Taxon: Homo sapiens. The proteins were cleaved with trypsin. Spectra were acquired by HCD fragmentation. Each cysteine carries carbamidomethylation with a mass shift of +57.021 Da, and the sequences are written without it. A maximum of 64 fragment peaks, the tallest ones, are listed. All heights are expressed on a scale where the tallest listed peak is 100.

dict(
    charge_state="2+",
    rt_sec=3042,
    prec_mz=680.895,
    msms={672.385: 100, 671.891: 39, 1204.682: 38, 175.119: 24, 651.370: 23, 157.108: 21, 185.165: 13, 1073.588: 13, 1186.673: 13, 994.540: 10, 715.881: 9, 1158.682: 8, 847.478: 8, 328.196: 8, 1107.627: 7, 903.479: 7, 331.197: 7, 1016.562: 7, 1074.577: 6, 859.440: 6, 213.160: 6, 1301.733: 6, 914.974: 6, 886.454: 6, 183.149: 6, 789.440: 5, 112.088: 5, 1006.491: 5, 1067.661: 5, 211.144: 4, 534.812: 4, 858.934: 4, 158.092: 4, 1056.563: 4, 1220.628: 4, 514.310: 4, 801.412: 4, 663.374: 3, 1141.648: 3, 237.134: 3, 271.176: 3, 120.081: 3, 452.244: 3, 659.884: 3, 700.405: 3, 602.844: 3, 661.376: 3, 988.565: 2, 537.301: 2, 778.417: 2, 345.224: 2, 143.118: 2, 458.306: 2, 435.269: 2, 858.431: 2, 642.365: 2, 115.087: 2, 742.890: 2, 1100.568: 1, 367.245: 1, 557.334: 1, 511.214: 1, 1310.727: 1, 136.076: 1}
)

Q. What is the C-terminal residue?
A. That is arginine (R).

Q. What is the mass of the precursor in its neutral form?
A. Applying (m/z − 1.00728) × 2 yields 1359.775 Da.

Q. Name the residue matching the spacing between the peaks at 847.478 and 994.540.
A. Here the gap is 147.062, a match for phenylalanine (F) with its residue mass of 147.068.

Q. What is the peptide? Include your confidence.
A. RPLFFQNLGIR, 0.99

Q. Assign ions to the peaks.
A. y1 175.12, y3 345.22, y4 458.31, y6 700.41, y7 847.48, y8 994.54, y9 1107.63, y10 1204.68, y10++ 602.84, b3 367.25, b4 514.31, b5 661.38, b5++ 331.20, b6 789.44, b7 903.48, b7++ 452.24, b8 1016.56, b9 1073.59, b9++ 537.30, b10 1186.67, y1-H2O 157.11, y1-NH3 158.09, y2-NH3 271.18, y3-NH3 328.20, b2-NH3 237.13, b7-NH3 886.45, b9-NH3 1056.56, a8 988.57, a10 1158.68, prec-H2O++ 671.89, prec-NH3++ 672.39, int PL-CO 183.15, int PL 211.14, imm R-NH3 112.09, imm F 120.08

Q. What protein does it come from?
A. Proto-oncogene c-Rel (REL, Q04864), residues 98 to 108.

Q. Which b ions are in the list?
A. b3, b4, b5, b6, b7, b8, b9 and b10.